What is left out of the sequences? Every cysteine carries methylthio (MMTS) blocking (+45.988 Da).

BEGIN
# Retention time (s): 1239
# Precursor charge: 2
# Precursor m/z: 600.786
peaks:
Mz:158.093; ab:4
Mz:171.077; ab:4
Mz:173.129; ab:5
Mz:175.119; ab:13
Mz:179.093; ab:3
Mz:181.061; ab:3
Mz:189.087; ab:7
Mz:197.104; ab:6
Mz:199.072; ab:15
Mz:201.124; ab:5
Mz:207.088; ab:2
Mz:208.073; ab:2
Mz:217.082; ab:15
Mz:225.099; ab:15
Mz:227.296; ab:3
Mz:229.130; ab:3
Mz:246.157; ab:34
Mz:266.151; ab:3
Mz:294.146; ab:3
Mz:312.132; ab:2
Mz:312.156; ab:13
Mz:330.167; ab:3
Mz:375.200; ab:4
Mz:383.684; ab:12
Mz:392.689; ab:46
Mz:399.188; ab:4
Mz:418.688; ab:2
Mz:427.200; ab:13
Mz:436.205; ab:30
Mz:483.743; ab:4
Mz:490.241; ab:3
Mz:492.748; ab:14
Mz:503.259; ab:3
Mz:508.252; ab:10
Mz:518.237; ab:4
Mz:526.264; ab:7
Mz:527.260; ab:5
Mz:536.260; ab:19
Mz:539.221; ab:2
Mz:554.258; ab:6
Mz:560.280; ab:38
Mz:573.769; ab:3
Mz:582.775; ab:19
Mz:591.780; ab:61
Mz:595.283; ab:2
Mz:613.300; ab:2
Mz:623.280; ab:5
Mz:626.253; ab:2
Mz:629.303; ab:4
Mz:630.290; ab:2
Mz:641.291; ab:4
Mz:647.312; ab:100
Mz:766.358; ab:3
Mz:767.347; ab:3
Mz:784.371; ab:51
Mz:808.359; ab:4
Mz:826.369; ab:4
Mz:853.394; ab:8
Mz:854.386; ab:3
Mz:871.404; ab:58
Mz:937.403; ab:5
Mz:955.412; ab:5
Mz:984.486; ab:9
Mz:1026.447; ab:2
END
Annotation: 647.312 is y6, 591.780 is precursor-H2O^2+, 871.404 is y8, 784.371 is y7, 392.689 is y7^2+, 560.280 is y5, 246.157 is y2, 436.205 is y8^2+, 536.260 is y10^2+, 217.082 is b2, 225.099 is internal SH, 199.072 is b2-H2O, 492.748 is y9^2+, 427.200 is y8-H2O^2+, 175.119 is y1, 312.156 is b3-H2O, 383.684 is y7-H2O^2+, 984.486 is y9, 853.394 is y8-H2O, 526.264 is a5, 189.087 is a2, 197.104 is internal SH-CO, 554.258 is b5, 937.403 is b9-H2O, 173.129 is internal SL-CO, 955.412 is b9, 201.124 is internal SL, 527.260 is y10-H2O^2+, 623.280 is b6-H2O, 629.303 is y6-H2O, 641.291 is b6, 375.200 is y3, 483.743 is y9-H2O^2+, 399.188 is b4-H2O, 808.359 is b8-H2O, 158.093 is y1-NH3, 826.369 is b8, 503.259 is y4, 330.167 is b3, 229.130 is y2-NH3, 767.347 is y7-NH3, 766.358 is y7-H2O, 312.132 is internal SHS, 630.290 is y6-NH3, 207.088 is internal SH-H2O, 1026.447 is b10, 613.300 is a6
First choice: ESLSHSGQEAR (99%)
Modifications: none; Intensity explained: 91%; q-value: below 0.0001; Observed mass: 1199.557 Da

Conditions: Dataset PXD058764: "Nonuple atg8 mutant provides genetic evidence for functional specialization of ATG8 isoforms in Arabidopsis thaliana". The sample analysed here came from Arabidopsis thaliana. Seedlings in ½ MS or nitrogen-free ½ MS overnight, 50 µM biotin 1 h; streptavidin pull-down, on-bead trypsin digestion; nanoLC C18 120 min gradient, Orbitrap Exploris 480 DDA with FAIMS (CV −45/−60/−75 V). The sample: strain: Col-0; material: seedlings, 7-day-old; extract: streptavidin pull-down of biotinylated proteins, on-bead trypsin digest. The protease here was trypsin. Data were collected with HCD fragmentation on Orbitrap Exploris 480.